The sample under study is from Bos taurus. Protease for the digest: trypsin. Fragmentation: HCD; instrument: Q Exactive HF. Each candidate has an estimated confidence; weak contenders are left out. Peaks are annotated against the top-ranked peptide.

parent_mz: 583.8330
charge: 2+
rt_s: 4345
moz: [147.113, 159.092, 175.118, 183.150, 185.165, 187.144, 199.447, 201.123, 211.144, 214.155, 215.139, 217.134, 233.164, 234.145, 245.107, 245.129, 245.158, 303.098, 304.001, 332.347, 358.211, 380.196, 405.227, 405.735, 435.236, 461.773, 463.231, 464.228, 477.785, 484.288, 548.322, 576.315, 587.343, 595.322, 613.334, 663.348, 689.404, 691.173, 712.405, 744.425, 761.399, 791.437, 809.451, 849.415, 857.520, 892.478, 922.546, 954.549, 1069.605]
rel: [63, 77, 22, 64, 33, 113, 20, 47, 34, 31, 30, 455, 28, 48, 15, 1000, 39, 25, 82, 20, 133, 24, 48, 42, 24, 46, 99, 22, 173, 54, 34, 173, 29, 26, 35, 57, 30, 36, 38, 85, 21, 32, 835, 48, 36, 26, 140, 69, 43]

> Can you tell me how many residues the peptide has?
Its length is 10 residues.

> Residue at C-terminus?
Lysine [K].

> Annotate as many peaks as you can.
* 147.113 = y1
* 183.150 = internal-IP-CO
* 201.123 = internal-IS
* 211.144 = internal-IP
* 217.134 = a2
* 234.145 = y2
* 245.129 = b2
* 358.211 = b3
* 380.196 = internal-EHI
* 405.227 = y7^2
* 461.773 = y8^2
* 463.231 = internal-PVEH
* 484.288 = y4
* 576.315 = internal-PVEHI
* 595.322 = y5-H2O
* 613.334 = y5
* 663.348 = internal-PVEHIS
* 712.405 = y6
* 791.437 = y7-H2O
* 809.451 = y7
* 922.546 = y8
* 1069.605 = y9

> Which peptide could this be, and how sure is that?
PFIPVEHISK, 0.99

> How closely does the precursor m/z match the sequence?
Theoretical m/z 583.8320; mass error +1.6 ppm.